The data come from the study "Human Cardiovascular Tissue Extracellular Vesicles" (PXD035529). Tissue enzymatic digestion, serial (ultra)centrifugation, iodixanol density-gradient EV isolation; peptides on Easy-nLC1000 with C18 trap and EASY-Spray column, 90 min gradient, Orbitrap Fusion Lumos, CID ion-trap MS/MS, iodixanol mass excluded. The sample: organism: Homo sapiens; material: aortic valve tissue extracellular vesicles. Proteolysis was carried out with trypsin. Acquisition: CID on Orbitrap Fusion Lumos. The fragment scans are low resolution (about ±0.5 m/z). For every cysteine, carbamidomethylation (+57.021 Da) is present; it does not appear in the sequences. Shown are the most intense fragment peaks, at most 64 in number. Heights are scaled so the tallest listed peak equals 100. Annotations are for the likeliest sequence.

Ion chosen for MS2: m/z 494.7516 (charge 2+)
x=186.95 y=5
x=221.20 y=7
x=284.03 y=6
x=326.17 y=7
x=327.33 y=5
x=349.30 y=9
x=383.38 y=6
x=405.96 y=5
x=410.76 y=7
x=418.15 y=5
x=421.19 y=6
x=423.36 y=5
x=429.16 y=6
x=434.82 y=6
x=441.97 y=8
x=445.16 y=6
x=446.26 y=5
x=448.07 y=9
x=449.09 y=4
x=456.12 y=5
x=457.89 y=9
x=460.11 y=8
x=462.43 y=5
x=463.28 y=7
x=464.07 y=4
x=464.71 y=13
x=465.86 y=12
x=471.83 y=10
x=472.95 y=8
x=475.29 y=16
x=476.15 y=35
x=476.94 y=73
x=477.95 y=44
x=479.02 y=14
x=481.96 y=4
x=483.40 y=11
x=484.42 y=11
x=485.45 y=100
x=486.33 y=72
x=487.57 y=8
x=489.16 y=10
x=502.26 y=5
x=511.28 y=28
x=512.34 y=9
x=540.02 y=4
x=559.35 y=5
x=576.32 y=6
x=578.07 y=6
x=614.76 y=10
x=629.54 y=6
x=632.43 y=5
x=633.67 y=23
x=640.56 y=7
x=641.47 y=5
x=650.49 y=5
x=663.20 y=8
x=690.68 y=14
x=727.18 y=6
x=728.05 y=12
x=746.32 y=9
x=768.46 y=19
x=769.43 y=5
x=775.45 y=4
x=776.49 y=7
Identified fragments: 221.20 y2 +DS, 349.30 y3 +Q, 663.20 y6 +GQE, 326.17 b3 +IVL, 383.38 b4 +G, 511.28 b5 +Q, 640.56 b6 +E, 768.46 b7 +Q, 460.11 y4-H2O, 485.45 parent-H2O^2, 512.34 b5+i, 769.43 b7+i
Match: IVLGQEQDS, 98%
Mods: none
Theoretical neutral mass: 987.4873 Da
Mass error: +1.4 ppm
Intensity explained: 27%
Measured neutral mass: 987.489 Da
Cleavage: one end was not made by the enzyme